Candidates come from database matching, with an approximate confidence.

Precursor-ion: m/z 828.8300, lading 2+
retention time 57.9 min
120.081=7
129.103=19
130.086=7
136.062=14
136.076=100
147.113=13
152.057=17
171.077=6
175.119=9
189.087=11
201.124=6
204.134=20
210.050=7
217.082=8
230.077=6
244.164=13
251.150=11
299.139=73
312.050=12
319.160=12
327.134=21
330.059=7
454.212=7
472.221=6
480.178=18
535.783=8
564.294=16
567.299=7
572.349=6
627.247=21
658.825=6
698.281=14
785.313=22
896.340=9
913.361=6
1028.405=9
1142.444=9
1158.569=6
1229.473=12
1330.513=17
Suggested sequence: none found

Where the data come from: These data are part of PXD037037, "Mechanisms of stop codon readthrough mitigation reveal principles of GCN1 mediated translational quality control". Organisms in this study: Caenorhabditis elegans and Homo sapiens. Digestion enzyme: trypsin. Which instrument and fragmentation? Q Exactive HF and HCD.